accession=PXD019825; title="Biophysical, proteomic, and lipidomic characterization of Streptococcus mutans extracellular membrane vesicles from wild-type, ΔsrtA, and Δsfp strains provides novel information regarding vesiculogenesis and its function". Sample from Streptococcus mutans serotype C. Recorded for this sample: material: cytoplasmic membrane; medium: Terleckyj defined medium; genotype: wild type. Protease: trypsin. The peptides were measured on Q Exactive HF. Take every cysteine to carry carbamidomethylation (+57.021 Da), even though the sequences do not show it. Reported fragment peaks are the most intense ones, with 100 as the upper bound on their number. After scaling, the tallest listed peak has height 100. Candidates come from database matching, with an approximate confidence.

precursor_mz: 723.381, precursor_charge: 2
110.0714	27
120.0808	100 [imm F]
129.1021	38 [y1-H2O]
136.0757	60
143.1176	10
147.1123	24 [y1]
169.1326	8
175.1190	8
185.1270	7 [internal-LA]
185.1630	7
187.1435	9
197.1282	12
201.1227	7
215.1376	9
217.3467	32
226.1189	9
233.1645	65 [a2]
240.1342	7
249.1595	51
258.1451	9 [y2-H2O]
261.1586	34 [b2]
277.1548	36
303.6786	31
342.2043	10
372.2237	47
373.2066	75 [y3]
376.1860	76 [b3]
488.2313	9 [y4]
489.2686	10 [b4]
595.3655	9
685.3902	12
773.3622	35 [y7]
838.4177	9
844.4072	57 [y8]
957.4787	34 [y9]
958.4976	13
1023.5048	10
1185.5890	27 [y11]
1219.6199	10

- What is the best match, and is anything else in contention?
  FLDLLAGIDDPEK
Estimated confidence: 0.99

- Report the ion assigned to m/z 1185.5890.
  For m/z 1185.5890, the assignment is y11: the last 11 residues (DLLAGIDDPEK), charge 1+.

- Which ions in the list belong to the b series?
  b2, b3 and b4.

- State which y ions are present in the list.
  y1, y3, y4, y7, y8, y9 and y11.